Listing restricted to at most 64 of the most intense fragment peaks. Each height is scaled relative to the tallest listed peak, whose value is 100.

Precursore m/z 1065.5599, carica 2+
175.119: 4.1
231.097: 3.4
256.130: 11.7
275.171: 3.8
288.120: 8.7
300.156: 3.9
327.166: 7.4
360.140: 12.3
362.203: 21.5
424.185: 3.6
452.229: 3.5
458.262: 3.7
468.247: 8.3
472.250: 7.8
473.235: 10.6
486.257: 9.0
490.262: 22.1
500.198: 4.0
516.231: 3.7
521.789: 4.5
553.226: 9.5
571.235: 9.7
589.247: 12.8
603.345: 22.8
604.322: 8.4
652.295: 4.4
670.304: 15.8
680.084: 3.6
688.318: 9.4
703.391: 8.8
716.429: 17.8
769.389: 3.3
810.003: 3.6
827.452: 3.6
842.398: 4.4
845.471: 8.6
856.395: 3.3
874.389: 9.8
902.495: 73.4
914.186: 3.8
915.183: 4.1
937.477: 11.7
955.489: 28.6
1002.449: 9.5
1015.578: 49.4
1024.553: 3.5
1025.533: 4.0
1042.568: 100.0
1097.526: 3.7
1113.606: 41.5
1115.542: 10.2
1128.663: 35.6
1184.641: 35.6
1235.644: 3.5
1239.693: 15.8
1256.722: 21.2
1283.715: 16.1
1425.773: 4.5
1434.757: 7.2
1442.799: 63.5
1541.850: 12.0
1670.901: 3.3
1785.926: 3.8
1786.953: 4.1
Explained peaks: 256.130 -> b3-18; 275.171 -> y2; 288.120 -> internal-TAD; 300.156 -> internal-LGE; 327.166 -> b4-18; 362.203 -> y3; 472.250 -> y4-18; 473.235 -> y4-17; 490.262 -> y4; 571.235 -> b6-18; 589.247 -> b6; 603.345 -> y5; 670.304 -> b7-18; 688.318 -> b7; 716.429 -> y6; 845.471 -> y7; 874.389 -> b8; 902.495 -> y8; 1002.449 -> b9; 1015.578 -> y9; 1097.526 -> b10-18; 1115.542 -> b10; 1128.663 -> y10; 1239.693 -> y11-17; 1256.722 -> y11; 1425.773 -> y12-17; 1442.799 -> y12; 1670.901 -> y14; 1785.926 -> y15
Candidate: ATTADEVWQLLGELIQSQK
Match confidence: very strong, 99%
PTMs: none
Molecular formula: C94H152N24O32
Calculated monoisotopic mass: 2129.1004 Da
Precursor error: +2.3 ppm
Bonds covered: 14 of 18
Species: Synechocystis sp.
Neutral mass: 2129.105 Da
Order taken from the database: A1-A4, Q18-K19

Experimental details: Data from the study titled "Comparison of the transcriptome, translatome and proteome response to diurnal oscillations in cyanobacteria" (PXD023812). Derived from Synechocystis sp. PCC 6803 substr. GT-I. Recorded for this sample: strain: PCC 6803 substrain GT-I; material: cells; medium: BG-11; setting: turbidostat photobioreactor, artificial day-night light regime, 7% CO2. The protease here was trypsin. Fragmentation: HCD; instrument: Q Exactive HF.